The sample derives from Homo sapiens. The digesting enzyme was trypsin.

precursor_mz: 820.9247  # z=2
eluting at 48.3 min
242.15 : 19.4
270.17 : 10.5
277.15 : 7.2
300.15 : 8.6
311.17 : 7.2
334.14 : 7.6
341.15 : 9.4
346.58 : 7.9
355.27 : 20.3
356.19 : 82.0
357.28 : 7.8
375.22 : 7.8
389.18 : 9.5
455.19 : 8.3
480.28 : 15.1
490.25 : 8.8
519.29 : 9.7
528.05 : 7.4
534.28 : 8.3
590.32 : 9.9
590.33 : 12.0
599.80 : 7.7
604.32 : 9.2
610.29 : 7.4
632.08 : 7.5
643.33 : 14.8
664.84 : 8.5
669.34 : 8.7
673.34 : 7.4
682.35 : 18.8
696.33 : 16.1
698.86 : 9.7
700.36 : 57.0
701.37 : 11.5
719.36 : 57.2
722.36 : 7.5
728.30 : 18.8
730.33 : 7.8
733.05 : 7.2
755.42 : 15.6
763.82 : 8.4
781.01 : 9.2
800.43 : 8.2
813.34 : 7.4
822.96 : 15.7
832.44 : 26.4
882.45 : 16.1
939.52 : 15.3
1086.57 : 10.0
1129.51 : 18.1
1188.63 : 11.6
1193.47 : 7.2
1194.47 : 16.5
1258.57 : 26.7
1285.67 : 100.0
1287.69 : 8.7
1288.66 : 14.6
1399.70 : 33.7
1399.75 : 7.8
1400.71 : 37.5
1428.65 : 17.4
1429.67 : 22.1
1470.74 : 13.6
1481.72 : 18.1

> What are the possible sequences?
[+57.0215]-IANPDQLLTQDVEK
Estimated probability: 90%

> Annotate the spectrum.
- 242.15: b2
- 356.19: b3
- 375.22: y3
- 455.19: internal-NPDQ
- 490.25: y4
- 643.33: y11++
- 696.33: b6
- 700.36: y12++
- 719.36: y6
- 832.44: y7
- 1188.63: y10
- 1285.67: y11
- 1399.70: y12
- 1400.71: y12 13C
- 1470.74: y13

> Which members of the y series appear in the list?
y3, y4, y6, y7, y10, y11, y12 and y13.